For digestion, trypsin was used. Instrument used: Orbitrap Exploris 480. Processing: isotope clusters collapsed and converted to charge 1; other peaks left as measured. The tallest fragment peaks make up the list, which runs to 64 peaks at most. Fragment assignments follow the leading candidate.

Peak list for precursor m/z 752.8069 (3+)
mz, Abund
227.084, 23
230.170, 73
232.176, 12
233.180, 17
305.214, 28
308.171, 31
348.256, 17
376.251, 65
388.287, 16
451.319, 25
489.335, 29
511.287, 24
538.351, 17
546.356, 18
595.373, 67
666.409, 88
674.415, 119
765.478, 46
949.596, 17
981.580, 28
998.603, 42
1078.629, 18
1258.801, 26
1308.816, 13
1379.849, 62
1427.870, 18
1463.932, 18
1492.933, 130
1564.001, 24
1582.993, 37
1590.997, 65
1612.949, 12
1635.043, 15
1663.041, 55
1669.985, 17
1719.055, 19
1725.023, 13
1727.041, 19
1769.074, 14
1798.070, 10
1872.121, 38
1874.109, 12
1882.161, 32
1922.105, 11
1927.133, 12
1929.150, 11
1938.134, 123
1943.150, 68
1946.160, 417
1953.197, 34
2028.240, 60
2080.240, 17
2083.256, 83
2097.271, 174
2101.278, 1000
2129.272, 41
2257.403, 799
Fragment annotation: 451.32 y1 +K(tmtpro) | 538.35 y2 +S | 595.37 y3 +G | 666.41 y4 +A | 765.48 y5 +V | 949.60 y7 +AI | 1258.80 y10 +PLV | 1582.99 y13 +PAR | 376.25 b1 +(tmtpro)-A | 489.34 b2 +L | 546.36 b3 +G | 674.42 b4 +Q | 998.60 b7 +PAR | 1591.00 b13 | 1719.06 b15 +AG | 981.58 b7-17 | 1078.63 b8-17 | 348.26 a1 | 305.21 whole tag
ID: (tmtpro)-ALGQPARPLVAIVAGSK(tmtpro), 99%
Mods: a TMTpro tag on the N-terminus and a TMTpro tag on K17
Calculated monoisotopic mass: 2255.3975 Da
Error: +0.6 ppm
Share of listed intensity explained: 18%
Bonds covered: 11 of 16
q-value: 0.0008
Precursor neutral mass: 2255.399 Da
Stretches of unproven order: P5-R7, P8-V10, A11-I12